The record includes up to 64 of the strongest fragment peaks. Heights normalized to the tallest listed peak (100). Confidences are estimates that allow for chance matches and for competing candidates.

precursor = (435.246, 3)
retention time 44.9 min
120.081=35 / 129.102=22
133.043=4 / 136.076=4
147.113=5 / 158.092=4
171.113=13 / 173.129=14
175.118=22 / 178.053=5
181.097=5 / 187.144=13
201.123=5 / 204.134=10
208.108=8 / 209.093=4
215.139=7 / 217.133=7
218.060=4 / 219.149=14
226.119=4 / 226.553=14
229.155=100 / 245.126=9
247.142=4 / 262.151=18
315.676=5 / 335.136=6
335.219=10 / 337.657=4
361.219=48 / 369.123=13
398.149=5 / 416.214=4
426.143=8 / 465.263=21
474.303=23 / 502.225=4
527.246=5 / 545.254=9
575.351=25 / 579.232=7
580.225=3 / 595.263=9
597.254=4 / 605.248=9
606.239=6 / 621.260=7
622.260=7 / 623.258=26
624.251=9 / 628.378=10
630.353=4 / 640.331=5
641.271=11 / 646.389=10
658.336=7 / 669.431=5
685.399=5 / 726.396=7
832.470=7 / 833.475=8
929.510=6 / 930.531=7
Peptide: ADKETLATLVSR
Chance of being right: 99%
Calculated mass: 1302.7143 Da
Explained intensity: 27%
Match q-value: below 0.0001
From protein: S-layer protein (Ferpe_1923, H9UEM9)
Order not fixed by the main ion series: A1-T5
Identified fragments: [(361.22, "y3"), (575.35, "y5"), (474.30, "y4"), (175.12, "y1"), (262.15, "y2"), (628.38, "y6-H2O"), (646.39, "y6"), (245.13, "y2-NH3"), (545.25, "b5"), (658.34, "b6"), (527.25, "b5-H2O"), (640.33, "b6-H2O"), (158.09, "y1-NH3")]

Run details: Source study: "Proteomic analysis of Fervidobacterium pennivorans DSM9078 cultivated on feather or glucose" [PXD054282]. The origin of the sample is Fervidobacterium pennivorans DSM 9078. Conditions of this sample: strain: DSM 9078; genome: CP003260. enzyme=trypsin. The peptides were measured on Orbitrap Exploris 480.